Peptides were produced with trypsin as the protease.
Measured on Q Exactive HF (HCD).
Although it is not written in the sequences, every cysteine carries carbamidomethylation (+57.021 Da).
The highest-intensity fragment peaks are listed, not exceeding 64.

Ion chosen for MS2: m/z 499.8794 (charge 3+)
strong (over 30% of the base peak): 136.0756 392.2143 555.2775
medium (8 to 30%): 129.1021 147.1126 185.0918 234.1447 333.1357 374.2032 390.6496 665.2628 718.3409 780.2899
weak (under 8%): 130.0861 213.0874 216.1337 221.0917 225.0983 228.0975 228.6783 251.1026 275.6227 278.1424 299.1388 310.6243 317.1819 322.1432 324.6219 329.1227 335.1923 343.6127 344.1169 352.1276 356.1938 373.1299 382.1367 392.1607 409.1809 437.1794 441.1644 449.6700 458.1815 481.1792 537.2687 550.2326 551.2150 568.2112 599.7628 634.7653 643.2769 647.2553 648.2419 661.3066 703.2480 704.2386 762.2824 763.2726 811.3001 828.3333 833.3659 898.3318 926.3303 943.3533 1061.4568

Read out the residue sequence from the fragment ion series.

For precursor m/z 499.8794 and charge 3+: neutral mass 1496.616 Da.

y ions: C-terminus first, starting mass water plus a proton (19.018):
y1 147.1126: +128.0948 = K
y2 234.1447: +87.0321 = S
y3 335.1923: +101.0476 = T
y4 392.2143: +57.0220 = G
y5 555.2775: +163.0632 = Y
y6 718.3409: +163.0634 = Y
y7 833.3659: +115.0250 = D
y9 1061.4568: +228.0909 = a gap consistent with M + P, or N + N
Remaining mass between the last y ion and MH+: 436.17 = a gap, left open

Here is the b series, read from the N-terminus and starting from a proton (1.007):
b2 213.0874: +212.0801 = a gap consistent with D + P
b4 437.1794: +224.0920 = a gap consistent with H + S
b6 665.2628: +228.0834 = a gap consistent with M + P, or N + N
b7 780.2899: +115.0271 = D
b8 943.3533: +163.0634 = Y

The steps fix <gap 212.0801><gap 224.0920><gap 228.0834>DYYGTSK, where a mass stands for residues that they leave open.

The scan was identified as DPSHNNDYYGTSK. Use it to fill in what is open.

The gap of 212.0801 is DP, calculated 212.080.
The gap of 224.0920 is SH, calculated 224.091.
The gap of 228.0834 is NN, calculated 228.086.
The whole peptide comes to 1496.617 Da, against 1496.616 measured.

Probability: 99%
Identified fragments:
- 129.10: y1-H2O
- 130.09: y1-NH3
- 136.08: immonium Y
- 147.11: y1
- 185.09: a2
- 213.09: b2
- 216.13: y2-H2O
- 221.09: internal YG
- 225.10: internal SH
- 234.14: y2
- 278.14: y5++
- 317.18: y3-H2O
- 324.62: b6-NH3++
- 333.14: b6++
- 335.19: y3
- 374.20: y4-H2O
- 382.14: b7-NH3++
- 390.65: b7++
- 392.21: y4
- 409.18: a4
- 437.18: b4
- 481.18: internal HNND
- 537.27: y5-H2O
- 555.28: y5
- 599.76: y10++
- 634.77: y11-NH3++
- 643.28: y11++
- 647.26: b6-H2O
- 648.24: b6-NH3
- 665.26: b6
- 718.34: y6
- 762.28: b7-H2O
- 780.29: b7
- 833.37: y7
- 926.33: b8-NH3
- 943.35: b8
- 1061.46: y9